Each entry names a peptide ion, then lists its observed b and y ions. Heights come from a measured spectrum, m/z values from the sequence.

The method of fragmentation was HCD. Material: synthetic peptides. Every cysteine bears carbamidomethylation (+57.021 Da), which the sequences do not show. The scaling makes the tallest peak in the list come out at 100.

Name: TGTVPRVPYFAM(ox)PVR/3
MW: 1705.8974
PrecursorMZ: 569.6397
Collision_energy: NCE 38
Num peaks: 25
159.076 69 b2
175.119 91 y1
186.124 9 y3++
259.641 3 y4++
260.124 49 b3
274.187 4 y2
356.211 3 b7++
371.240 77 y3
404.737 4 b8++
498.752 3 y8++
518.276 23 y4
589.313 39 y5
612.346 15 b6
674.863 100 y11++
711.415 14 b7
724.398 19 y12++
736.381 20 y6
774.921 19 y13++
803.432 17 y14++
899.444 5 y7
971.531 21 b9
996.497 12 y8
1095.566 3 y9
1118.599 3 b10
1189.636 3 b11

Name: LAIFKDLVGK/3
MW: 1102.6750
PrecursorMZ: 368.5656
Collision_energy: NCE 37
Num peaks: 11
147.113 31 y1
185.128 40 b2
204.134 100 y2
303.203 43 y3
330.208 4 y6++
403.742 5 y7++
416.287 20 y4
531.314 39 y5
659.409 25 y6
688.403 5 b6
806.477 16 y7

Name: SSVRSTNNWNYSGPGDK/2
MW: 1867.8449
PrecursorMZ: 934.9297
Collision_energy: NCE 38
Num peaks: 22
147.113 19 y1
175.071 4 b2
262.140 33 y2
319.161 21 y3
416.214 100 y4
430.241 16 b4
473.235 85 y5
517.273 3 b5
560.267 53 y6
618.321 2 b6
655.300 3 b11++
723.331 25 y7
732.363 17 b7
837.374 13 y8
846.406 41 b8
1023.453 3 y9
1032.486 19 b9
1146.529 36 b10
1251.539 2 y11
1309.592 9 b11
1396.624 9 b12
1453.646 17 b13

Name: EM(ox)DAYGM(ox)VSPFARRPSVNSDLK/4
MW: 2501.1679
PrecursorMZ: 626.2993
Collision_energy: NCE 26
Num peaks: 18
147.113 5 y1
260.197 25 y2
277.085 3 b2
392.112 1 b3
463.149 1 b4
496.276 1 y13+++
525.286 3 y14+++
558.309 3 y15+++
586.331 1 y10++
607.321 5 y16+++
626.328 100 y17+++
680.683 61 y18+++
704.362 16 y19+++
742.704 52 y20+++
748.333 2 b20+++
787.426 1 y14++
791.716 1 y21+++
836.960 1 y15++

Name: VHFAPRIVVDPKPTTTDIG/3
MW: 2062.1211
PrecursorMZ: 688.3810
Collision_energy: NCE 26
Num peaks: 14
189.123 21 y2
237.135 94 b2
304.150 6 y3
384.203 23 b3
455.240 7 b4
567.825 66 b10++
680.398 11 b12++
704.346 13 y7
804.951 12 y15++
840.470 10 y16++
914.004 100 y17++
929.494 66 y9
938.010 64 b17++
1134.642 30 b10

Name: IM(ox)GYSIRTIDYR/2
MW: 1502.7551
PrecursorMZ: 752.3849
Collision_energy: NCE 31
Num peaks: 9
175.119 5 y1
261.127 1 b2
318.148 1 b3
338.182 100 y2
453.209 1 y3
622.325 1 y10++
667.341 2 y5
1166.587 24 b10
1243.643 1 y10